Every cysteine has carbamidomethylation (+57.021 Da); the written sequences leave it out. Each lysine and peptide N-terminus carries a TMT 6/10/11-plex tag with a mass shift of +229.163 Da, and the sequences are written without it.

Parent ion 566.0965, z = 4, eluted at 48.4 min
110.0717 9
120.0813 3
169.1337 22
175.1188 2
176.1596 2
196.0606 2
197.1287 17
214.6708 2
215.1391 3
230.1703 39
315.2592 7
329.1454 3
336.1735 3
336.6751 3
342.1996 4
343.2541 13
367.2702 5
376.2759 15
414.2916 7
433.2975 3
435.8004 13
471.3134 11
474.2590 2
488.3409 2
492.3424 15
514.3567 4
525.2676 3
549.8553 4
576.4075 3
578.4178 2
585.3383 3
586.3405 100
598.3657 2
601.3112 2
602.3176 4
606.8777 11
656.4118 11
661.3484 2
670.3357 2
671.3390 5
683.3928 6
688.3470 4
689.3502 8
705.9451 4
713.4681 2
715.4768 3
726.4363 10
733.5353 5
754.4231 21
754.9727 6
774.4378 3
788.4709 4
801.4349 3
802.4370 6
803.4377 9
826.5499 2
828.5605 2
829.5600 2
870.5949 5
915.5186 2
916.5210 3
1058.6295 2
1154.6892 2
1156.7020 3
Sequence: LAGDPAPVVNDIHKK (prob. 99%)
Modifications: only the fixed ones | Monoisotopic mass: 2260.3512 Da | Intensity explained: 74% | Bond coverage: 14 of 14 | Neutral mass: 2260.357 Da
Annotation:
- Imm-H, 110.0717
- internal-PV-CO, 169.1337
- internal-PV, 197.1287
- whole tag, 230.1703
- a(1), 315.2592
- internal-VND, 329.1454
- b(1), 343.2541
- y(2)^2+, 367.2702
- y(1), 376.2759
- b(2), 414.2916
- y(3)^2+, 435.8004
- b(3), 471.3134
- y(4)^2+, 492.3424
- internal-PVVND, 525.2676
- y(5)^2+, 549.8553
- b(4), 586.3405
- y(6)-NH3^2+, 598.3657
- y(6)^2+, 606.8777
- y(7)^2+, 656.4118
- b(5), 683.3928
- y(8)^2+, 705.9451
- a(6), 726.4363
- y(2), 733.5353
- b(6), 754.4231
- y(3), 870.5949

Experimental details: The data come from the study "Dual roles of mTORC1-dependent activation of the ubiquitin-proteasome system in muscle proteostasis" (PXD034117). Taxonomy: Mus musculus. Conditions of this sample: material: skeletal muscle. For digestion, trypsin was used. The instrument used was Q Exactive HF.